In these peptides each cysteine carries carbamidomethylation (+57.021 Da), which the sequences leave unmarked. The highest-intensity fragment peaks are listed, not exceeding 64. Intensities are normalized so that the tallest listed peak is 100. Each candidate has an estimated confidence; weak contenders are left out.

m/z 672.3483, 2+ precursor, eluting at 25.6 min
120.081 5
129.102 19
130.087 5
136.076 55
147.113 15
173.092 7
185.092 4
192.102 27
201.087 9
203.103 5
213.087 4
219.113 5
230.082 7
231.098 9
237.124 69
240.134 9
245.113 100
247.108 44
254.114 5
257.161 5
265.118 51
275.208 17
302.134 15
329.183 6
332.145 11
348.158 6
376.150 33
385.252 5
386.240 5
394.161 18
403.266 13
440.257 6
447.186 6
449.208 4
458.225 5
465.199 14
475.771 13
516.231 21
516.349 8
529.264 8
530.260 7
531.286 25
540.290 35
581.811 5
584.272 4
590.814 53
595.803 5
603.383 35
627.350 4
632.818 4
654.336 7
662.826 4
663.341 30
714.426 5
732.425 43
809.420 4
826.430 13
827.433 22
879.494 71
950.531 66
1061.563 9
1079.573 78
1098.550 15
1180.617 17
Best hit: YTEAFESLQKK - 0.99
PTMs: none | Matched intensity: 76% | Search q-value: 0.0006 | Observed mass: 1342.682 Da | Residues whose order the peaks leave open: none
Interpreted peaks: [(147.113, "y1"), (275.208, "y2"), (403.266, "y3"), (516.349, "y4"), (603.383, "y5"), (732.425, "y6"), (879.494, "y7"), (950.531, "y8"), (475.771, "y8^2"), (1079.573, "y9"), (540.290, "y9^2"), (1180.617, "y10"), (590.814, "y10^2"), (265.118, "b2"), (394.161, "b3"), (465.199, "b4"), (129.102, "y1-H2O"), (130.087, "y1-NH3"), (385.252, "y3-H2O"), (386.240, "y3-NH3"), (1061.563, "y9-H2O"), (531.286, "y9-H2O^2"), (581.811, "y10-H2O^2"), (247.108, "b2-H2O"), (376.150, "b3-H2O"), (447.186, "b4-H2O"), (237.124, "a2"), (663.341, "precursor-H2O^2"), (173.092, "int. EA-CO"), (201.087, "int. EA"), (203.103, "int. TE-CO"), (213.087, "int. TE-H2O"), (219.113, "int. AF"), (231.098, "int. TE"), (257.161, "int. QK"), (302.134, "int. TEA"), (329.183, "int. SLQ"), (348.158, "int. EAF"), (449.208, "int. TEAF"), (458.225, "int. ESLQ"), (120.081, "imm(F)"), (136.076, "imm(Y)")]

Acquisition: Experimental condition: run type: standard; material: synthetic tryptic peptide pool. Note that the data were acquired on Orbitrap Fusion ETD with HCD fragmentation. Sample: chemically synthesised peptides.